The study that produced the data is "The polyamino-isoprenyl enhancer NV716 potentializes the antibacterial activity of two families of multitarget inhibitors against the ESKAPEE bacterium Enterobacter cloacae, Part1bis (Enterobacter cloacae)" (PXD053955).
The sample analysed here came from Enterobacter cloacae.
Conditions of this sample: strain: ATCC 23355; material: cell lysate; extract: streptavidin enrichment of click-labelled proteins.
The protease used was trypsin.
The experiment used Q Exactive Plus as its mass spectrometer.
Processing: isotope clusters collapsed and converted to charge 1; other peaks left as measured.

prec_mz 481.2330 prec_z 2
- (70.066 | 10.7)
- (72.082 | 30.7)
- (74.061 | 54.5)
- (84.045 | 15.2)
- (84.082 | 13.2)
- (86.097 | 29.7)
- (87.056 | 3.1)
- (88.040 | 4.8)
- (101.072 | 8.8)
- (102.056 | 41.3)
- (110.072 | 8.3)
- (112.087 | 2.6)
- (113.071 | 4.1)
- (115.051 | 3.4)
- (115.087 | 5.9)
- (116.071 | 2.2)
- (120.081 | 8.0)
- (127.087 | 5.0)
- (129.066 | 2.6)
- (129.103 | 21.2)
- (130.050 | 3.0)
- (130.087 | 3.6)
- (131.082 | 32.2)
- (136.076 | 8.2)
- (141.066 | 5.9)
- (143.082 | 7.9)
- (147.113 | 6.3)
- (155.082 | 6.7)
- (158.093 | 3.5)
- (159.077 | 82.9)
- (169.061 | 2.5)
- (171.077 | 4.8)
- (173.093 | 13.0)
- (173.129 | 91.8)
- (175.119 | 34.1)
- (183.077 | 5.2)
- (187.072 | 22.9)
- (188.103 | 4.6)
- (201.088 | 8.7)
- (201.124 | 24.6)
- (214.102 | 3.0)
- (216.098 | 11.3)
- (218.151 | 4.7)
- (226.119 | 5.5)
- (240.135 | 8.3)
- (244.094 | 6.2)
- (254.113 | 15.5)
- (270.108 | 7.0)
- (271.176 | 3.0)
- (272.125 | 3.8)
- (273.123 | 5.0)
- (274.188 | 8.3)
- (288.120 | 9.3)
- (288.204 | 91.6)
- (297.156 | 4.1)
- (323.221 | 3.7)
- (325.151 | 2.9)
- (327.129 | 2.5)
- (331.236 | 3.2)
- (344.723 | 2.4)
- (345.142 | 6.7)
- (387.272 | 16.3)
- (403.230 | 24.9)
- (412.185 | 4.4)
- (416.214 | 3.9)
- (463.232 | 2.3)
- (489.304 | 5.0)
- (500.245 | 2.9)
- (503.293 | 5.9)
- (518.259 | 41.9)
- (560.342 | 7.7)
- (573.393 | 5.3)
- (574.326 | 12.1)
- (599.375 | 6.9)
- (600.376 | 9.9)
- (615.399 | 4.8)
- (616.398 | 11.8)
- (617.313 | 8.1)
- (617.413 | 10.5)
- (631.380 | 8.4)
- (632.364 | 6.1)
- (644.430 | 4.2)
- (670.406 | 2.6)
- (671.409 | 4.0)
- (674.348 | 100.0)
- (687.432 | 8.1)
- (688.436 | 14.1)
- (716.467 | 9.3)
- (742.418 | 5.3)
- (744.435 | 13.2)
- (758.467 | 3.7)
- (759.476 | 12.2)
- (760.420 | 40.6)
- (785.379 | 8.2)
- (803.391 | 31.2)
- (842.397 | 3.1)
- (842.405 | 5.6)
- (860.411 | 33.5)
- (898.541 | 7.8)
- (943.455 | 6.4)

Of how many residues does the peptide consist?
It contains 9 residues.

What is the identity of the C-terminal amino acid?
Arginine, symbol R.

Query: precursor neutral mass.
The calculation (m/z − 1.00728) × 2 returns 960.451 Da.

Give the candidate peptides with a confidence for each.
TGEGVDDLR, probability 99%

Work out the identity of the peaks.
{"imm(V)": 72.082, "a1": 74.061, "imm(E-H2O)": 84.045, "imm(L/I)": 86.097, "imm(D)": 88.040, "imm(E)": 102.056, "imm(R-NH3)": 112.087, "a2": 131.082, "b2-H2O": 141.066, "y1-NH3": 158.093, "b2": 159.077, "internal GE-H2O": 169.061, "y1": 175.119, "internal GE": 187.072, "internal GEG": 244.094, "b3-H2O": 270.108, "y2-NH3": 271.176, "internal GVD": 272.125, "b3": 288.120, "y2": 288.204, "b4-H2O": 327.129, "b4": 345.142, "y3": 403.230, "y4-H2O": 500.245, "y4": 518.259, "y6": 674.348, "y7-H2O": 785.379, "y7": 803.391, "y8-H2O": 842.397, "y8": 860.411}

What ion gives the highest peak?
Ion y6 is the peak at m/z 674.348: the last 6 residues (GVDDLR), charge 1+.